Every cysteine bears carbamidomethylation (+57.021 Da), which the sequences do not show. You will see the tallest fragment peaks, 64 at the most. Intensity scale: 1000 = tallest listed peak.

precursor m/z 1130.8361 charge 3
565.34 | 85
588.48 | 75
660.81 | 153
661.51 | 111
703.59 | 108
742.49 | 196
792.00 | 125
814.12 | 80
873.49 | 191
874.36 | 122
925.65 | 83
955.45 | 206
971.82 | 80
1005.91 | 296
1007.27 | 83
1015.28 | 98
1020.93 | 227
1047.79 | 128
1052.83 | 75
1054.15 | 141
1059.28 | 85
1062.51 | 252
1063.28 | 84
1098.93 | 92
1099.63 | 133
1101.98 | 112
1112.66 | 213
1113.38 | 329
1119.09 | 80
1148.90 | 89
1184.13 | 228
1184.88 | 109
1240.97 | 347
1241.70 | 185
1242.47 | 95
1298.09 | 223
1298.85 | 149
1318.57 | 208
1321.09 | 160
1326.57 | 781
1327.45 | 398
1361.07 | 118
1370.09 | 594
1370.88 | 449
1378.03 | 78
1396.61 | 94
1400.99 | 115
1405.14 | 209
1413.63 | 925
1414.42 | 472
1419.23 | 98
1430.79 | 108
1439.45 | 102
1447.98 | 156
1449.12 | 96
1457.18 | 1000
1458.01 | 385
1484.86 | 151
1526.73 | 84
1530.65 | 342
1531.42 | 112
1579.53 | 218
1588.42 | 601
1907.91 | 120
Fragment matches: b5 at 565.34, y12^2+ at 660.81, y6 at 703.59, y13^2+ at 742.49, y14^2+ at 792.00, y15^2+ at 873.49, y16^2+ at 955.45, y26^3+ at 971.82, y17^2+ at 1005.91, b10-NH3 at 1007.27, y27^3+ at 1020.93, y18-H2O^2+ at 1052.83, y28^3+ at 1059.28, y18^2+ at 1062.51, y29^3+ at 1101.98, y20^2+ at 1184.13, y21^2+ at 1240.97, y22^2+ at 1298.09, y23^2+ at 1326.57, y24^2+ at 1370.09, b25^2+ at 1400.99, y25^2+ at 1413.63, y26^2+ at 1457.18, y27^2+ at 1530.65, y28^2+ at 1588.42, b17 at 1907.91
Assignment: SQDFSSSGNNN(+0.98)ELTYYVYGDSENDIKDTVK (very low) or SQDFSSSGNNNELTYYVYGDSEN(+0.98)DIKDTVK (very low)
Localization is not certain.
Observed mass: 3389.486 Da

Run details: Sampled organism(s): Bacillus subtilis subsp. subtilis str. 168. Sample details: strain: 168 trp+; material: cells; extract: trypsin digest; method: LTQ Orbitrap Elite, CID. Peptides were produced with trypsin as the protease. Fragmentation = CID. Fragment m/z values are accurate only to about 0.5.